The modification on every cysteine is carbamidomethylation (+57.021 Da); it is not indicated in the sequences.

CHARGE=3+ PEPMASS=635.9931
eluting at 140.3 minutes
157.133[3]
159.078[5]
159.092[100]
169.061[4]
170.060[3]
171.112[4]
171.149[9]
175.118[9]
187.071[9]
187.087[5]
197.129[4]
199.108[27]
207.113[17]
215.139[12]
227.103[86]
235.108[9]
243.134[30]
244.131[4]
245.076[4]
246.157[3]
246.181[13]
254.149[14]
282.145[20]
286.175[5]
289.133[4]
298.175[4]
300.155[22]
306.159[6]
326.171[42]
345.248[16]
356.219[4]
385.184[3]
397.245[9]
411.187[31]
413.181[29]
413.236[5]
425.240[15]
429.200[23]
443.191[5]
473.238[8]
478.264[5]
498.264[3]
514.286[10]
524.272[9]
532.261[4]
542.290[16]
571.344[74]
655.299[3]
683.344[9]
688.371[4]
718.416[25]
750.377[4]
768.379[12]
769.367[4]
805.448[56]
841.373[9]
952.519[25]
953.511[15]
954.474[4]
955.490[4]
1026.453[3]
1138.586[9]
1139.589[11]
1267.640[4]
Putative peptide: EGLEIPEWFSFPEVVK [0.99]
Formula: C92H132N18O26
Theoretical neutral mass: 1904.9560 Da
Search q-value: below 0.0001
Organism: Ruegeria pomeroyi
Measured neutral mass: 1904.957 Da
Fragment matches: 159.078 = a2, 159.092 = W immonium, 169.061 = b2-18, 171.112 = internal GL, 187.071 = b2, 199.108 = internal PE-28, 207.113 = internal FS-28, 215.139 = internal LE-28, 227.103 = internal PE, 235.108 = internal FS, 243.134 = internal LE, 246.181 = y2, 282.145 = b3-18, 286.175 = y5(2+), 300.155 = b3, 326.171 = internal PEV, 345.248 = y3, 356.219 = internal LEI, 411.187 = b4-18, 413.181 = internal PEW, 425.240 = internal PEVV, 429.200 = b4, 473.238 = internal FPEV, 514.286 = a5, 524.272 = b5-18, 542.290 = b5, 571.344 = y5, 718.416 = y6, 750.377 = b7-18, 768.379 = b7, 805.448 = y7, 952.519 = y8, 954.474 = b8, 1138.586 = y9, 1139.589 = y9 M+1, 1267.640 = y10

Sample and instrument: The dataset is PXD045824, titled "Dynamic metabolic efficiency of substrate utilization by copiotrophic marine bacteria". Species listed for the study: Alteromonas macleodii and Ruegeria pomeroyi DSS-3. Sample details: strain: DSS-3; material: cells; medium: acetate. The proteins underwent trypsin digestion. MS instrument: Orbitrap Fusion.